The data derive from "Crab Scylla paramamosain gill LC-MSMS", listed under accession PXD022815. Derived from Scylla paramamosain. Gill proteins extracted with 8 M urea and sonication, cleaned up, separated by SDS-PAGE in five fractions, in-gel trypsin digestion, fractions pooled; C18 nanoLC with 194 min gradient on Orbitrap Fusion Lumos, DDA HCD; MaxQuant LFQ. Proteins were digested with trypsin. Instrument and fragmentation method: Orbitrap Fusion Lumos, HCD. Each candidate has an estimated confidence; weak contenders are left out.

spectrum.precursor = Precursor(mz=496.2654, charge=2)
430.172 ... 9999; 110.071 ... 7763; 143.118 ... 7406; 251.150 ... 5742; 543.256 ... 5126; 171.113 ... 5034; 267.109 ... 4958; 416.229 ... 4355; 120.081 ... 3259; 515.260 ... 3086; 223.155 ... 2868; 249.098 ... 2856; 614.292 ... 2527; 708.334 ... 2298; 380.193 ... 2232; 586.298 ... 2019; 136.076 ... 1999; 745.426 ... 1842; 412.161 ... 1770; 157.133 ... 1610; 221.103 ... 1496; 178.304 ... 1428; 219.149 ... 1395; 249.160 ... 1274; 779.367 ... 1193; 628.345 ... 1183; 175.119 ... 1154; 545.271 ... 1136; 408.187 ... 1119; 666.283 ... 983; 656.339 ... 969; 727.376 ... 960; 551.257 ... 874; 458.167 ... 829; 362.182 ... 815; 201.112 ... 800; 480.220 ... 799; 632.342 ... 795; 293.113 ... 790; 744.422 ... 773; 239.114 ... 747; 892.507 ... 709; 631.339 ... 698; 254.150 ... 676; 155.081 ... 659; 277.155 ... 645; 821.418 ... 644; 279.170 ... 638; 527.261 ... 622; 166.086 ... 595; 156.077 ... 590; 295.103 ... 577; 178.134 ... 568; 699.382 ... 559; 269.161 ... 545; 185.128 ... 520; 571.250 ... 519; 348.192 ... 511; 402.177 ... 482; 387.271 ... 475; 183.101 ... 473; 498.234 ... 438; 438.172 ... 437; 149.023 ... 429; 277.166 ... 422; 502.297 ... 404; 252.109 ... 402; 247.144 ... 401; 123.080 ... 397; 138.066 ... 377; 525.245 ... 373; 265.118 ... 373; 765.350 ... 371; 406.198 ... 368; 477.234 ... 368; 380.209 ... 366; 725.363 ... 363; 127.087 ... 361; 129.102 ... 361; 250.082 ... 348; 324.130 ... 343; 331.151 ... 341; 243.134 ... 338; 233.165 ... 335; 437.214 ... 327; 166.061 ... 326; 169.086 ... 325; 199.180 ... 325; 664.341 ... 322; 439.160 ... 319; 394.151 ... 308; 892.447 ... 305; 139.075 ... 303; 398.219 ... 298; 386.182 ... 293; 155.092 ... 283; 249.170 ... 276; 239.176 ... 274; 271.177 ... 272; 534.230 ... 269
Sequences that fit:
* VAIYEHLF | 99%
PTMs: none
Formula: C49H70N10O12
Precursor mass error: -1.2 ppm
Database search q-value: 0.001
From protein: Plectin/eS10 N-terminal domain-containing protein (O3P69_016606, A0AAW0SY20)
Position in protein: 9-16
Ions assigned: 166.086 is y1 +F, 279.170 is y2 +L, 416.229 is y3 +H, 545.271 is y4 +E, 708.334 is y5 +Y, 821.418 is y6 +I, 892.447 is y7 +A, 171.113 is b2 +VA, 398.219 is y3-H2O, 527.261 is y4-H2O, 143.118 is a2, 348.192 is internal-AIY, 362.182 is internal-EHL-H2O, 380.193 is internal-EHL, 406.198 is internal-IYE, 412.161 is internal-YEH-H2O, 430.172 is internal-YEH, 477.234 is internal-AIYE, 543.256 is internal-IYEH, 110.071 is imm. H, 120.081 is imm. F, 136.076 is imm. Y